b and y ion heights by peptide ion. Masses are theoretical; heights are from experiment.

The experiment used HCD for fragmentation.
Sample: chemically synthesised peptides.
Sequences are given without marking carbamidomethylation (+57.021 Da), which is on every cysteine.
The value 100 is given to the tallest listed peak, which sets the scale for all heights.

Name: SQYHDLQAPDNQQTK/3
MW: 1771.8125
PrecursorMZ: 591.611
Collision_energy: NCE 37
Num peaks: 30
147.113 9 y1
216.098 26 b2
248.160 12 y2
258.614 1 b4^2
309.664 1 y5^2
316.127 9 b5^2
367.177 1 y6^2
372.669 12 b6^2
376.219 13 y3
379.161 3 b3
415.704 78 y7^2
436.698 6 b7^2
451.222 3 y8^2
472.217 15 b8^2
504.278 8 y4
515.252 1 y9^2
516.220 15 b4
618.321 44 y5
629.307 4 y11^2
631.247 64 b5
697.837 1 y12^2
699.308 4 b12^2
733.348 56 y6
744.331 49 b6
830.400 100 y7
872.390 29 b7
901.437 17 y8
943.427 10 b8
1029.496 1 y9
1257.607 1 y11

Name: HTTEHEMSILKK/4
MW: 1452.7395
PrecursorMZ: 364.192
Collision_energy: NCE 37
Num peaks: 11
147.113 51 y1
239.114 32 b2
275.208 38 y2
303.635 79 b5^2
368.156 100 b6^2
388.292 14 y3
433.677 7 b7^2
469.204 52 b4
477.193 4 b8^2
606.263 28 b5
735.306 6 b6

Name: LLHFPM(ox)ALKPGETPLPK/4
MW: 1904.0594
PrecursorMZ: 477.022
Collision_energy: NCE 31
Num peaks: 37
147.113 14 y1
227.175 8 b2
227.655 28 y4^2
244.166 100 y2
278.179 5 y5^2
304.681 13 b5^2
357.250 7 y3
364.234 34 b3
378.199 12 b6^2
413.718 6 b7^2
419.737 23 y8^2
450.913 12 b12^3
454.302 47 y4
465.595 17 y13^3
483.785 11 y9^2
484.595 8 b13^3
511.303 28 b4
540.327 3 y10^2
554.641 3 b15^3
555.350 8 y5
560.304 27 y15^3
575.845 16 y11^2
597.999 36 y16^3
608.355 5 b5
611.344 4 b11^2
649.363 11 y12^2
675.866 20 b12^2
697.889 21 y13^2
726.389 24 b13^2
741.414 5 y7
755.391 4 b6
771.423 19 y14^2
774.916 6 b14^2
826.428 12 b7
838.467 50 y8
939.512 11 b8
966.562 3 y9

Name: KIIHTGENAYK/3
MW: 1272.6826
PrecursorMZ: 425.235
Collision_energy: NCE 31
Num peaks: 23
147.113 93 y1
242.186 5 b2
246.668 20 b4^2
297.192 8 b5^2
310.176 46 y2
355.270 11 b3
381.213 16 y3
390.224 10 b7^2
391.688 16 y7^2
447.246 47 b8^2
460.217 100 y8^2
482.764 25 b9^2
492.329 25 b4
495.256 27 y4
516.759 38 y9^2
564.296 49 b10^2
573.301 46 y10^2
624.299 21 y5
681.320 82 y6
782.368 68 y7
893.484 8 b8
919.427 22 y8
964.521 13 b9

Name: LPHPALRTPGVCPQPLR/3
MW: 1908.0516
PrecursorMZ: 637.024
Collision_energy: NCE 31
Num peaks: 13
175.119 6 y1
211.144 3 b2
305.687 1 y5^2
348.203 10 b3
385.256 1 y3
610.367 6 y5
697.390 1 y12^2
732.909 6 y13^2
770.398 3 y6
781.435 100 y14^2
849.965 17 y15^2
898.491 1 y16^2
1023.540 2 y9

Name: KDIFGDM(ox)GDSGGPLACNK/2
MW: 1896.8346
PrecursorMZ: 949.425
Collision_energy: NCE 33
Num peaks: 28
147.113 13 y1
244.129 45 b2
261.156 56 y2
357.213 45 b3
421.186 100 y3
492.223 75 y4
504.282 31 b4
561.303 5 b5
598.748 4 b12^2
605.308 4 y5
676.330 44 b6
702.360 38 y6
703.816 3 b14^2
739.335 4 b15^2
759.382 32 y7
771.322 4 y15^2
816.403 36 y8
823.365 5 b7
827.864 3 y16^2
903.435 60 y9
995.414 25 b9
1018.462 16 y10
1075.484 42 y11
1082.446 4 b10
1196.489 33 b12
1222.519 21 y12
1394.568 25 y14
1477.663 21 b15

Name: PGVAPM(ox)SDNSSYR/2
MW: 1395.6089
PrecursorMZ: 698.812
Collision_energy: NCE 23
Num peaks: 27
155.081 18 b2
175.119 3 y1
254.150 52 b3
325.187 100 b4
338.182 1 y2
422.240 3 b5
425.214 2 y3
488.195 1 y8^2
512.246 2 y4
536.722 47 y9^2
569.275 3 b6
572.240 29 y10^2
621.775 3 y11^2
626.289 10 y5
650.285 4 y12^2
656.307 1 b7
741.316 2 y6
771.334 5 b8
828.348 5 y7
885.377 1 b9
972.409 1 b10
975.384 2 y8
1072.436 62 y9
1143.474 12 y10
1222.505 1 b12
1242.542 1 y11
1299.563 2 y12

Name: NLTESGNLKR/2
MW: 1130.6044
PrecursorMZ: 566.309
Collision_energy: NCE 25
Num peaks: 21
175.119 13 y1
228.134 66 b2
303.214 4 y2
329.182 15 b3
337.701 3 y6^2
402.222 2 y7^2
416.298 2 y3
452.746 80 y8^2
458.225 4 b4
509.288 29 y9^2
530.341 3 y4
545.257 3 b5
587.362 18 y5
602.278 1 b6
674.394 36 y6
716.321 1 b7
803.437 44 y7
829.405 2 b8
904.485 100 y8
957.500 1 b9
1017.569 1 y9

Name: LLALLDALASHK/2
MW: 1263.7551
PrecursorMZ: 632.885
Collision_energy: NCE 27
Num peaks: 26
147.113 6 y1
227.175 85 b2
284.172 8 y2
298.213 100 b3
371.198 18 y7^2
371.204 18 y3
411.297 45 b4
427.740 7 y8^2
442.241 21 y4
484.282 18 y9^2
519.801 77 y10^2
524.381 11 b5
555.325 14 y5
576.343 31 y11^2
626.362 28 y6
639.408 6 b6
710.445 7 b7
741.389 85 y7
823.529 3 b8
854.473 94 y8
894.566 2 b9
967.557 44 y9
981.598 1 b10
1038.594 92 y10
1118.657 1 b11
1151.678 4 y11

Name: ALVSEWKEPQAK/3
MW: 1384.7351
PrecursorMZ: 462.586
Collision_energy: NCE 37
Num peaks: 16
147.113 17 y1
185.128 32 b2
218.150 25 y2
284.197 1 b3
346.208 6 y3
350.703 4 y6^2
443.261 100 y4
443.743 18 y7^2
508.264 4 y8^2
551.780 27 y9^2
572.304 31 y5
601.314 12 y10^2
700.399 38 y6
886.478 29 y7
1015.521 7 y8
1102.553 10 y9

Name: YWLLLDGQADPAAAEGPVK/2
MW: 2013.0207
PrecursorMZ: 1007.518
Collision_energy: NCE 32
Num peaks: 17
147.113 6 y1
343.234 6 y3
350.150 97 b2
400.255 28 y4
463.234 61 b3
529.298 20 y5
576.318 16 b4
600.335 22 y6
671.372 13 y7
689.402 5 b5
839.462 100 y9
954.489 13 y10
1025.526 24 y11
1210.606 27 y13
1325.633 35 y14
1438.717 22 y15
1551.801 8 y16

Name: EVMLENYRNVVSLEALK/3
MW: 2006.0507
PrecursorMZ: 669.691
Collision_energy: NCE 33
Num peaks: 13
147.113 100 y1
229.118 76 b2
260.197 57 y2
331.234 46 y3
360.159 11 b3
460.277 25 y4
646.372 14 y11^2
660.393 60 y6
703.394 56 y12^2
759.461 51 y7
767.915 92 y13^2
824.457 89 y14^2
889.977 100 y15^2

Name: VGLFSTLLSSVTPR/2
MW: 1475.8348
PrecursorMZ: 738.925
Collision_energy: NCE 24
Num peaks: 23
157.097 2 b2
175.119 3 y1
270.181 37 b3
272.172 38 y2
373.219 43 y3
417.250 16 b4
472.288 14 y4
504.282 7 b5
559.320 39 y5
604.338 10 y11^2
605.329 8 b6
646.352 96 y6
718.413 19 b7
759.436 100 y7
831.497 16 b8
872.520 53 y8
918.529 6 b9
973.568 48 y9
1005.562 4 b10
1060.600 82 y10
1205.678 5 b12
1207.668 34 y11
1377.774 4 y13